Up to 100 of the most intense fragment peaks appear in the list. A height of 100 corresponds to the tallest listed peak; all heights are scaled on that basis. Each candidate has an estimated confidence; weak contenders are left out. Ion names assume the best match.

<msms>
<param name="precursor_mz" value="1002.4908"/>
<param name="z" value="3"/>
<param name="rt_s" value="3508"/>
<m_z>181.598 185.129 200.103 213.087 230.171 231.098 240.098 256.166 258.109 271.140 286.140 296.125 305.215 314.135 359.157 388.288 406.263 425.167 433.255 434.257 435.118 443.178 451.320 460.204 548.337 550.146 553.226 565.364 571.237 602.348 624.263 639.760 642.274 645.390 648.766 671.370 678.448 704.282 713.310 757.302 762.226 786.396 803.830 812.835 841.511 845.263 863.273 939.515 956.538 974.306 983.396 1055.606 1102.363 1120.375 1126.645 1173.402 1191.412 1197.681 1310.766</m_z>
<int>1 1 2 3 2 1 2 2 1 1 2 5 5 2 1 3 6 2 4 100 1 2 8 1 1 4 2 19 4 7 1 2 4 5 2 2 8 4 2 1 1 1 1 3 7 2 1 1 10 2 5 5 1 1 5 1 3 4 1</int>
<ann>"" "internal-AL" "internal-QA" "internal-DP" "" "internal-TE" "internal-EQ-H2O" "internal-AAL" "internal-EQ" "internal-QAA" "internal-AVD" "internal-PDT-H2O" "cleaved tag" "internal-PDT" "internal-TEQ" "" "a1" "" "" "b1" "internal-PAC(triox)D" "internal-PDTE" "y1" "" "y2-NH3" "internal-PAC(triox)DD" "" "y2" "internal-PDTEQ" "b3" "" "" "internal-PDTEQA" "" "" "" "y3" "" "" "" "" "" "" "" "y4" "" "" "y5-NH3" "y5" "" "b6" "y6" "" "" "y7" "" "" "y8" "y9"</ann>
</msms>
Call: (tmtpro)-EPAC(triox)DDPDTEQAALAAVDYINK(tmtpro), 0.85
Molecular formula: C115[13C]14H203N27[15N]4O48S
Theoretical neutral mass: 3004.4469 Da
Error: +1.2 ppm
Matched intensity: 82%
Organism: Bos taurus
Residues the ladder does not order: P2-A3, C4-D6, P7-A13

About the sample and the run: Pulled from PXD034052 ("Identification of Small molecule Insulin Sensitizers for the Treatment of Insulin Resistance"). organism=Mus musculus. Sample conditions: multiplex: pooled TMTpro-16plex channels of mixed experimental conditions. Proteins were subjected to digestion with trypsin. Spectra were recorded on Orbitrap Eclipse using HCD fragmentation.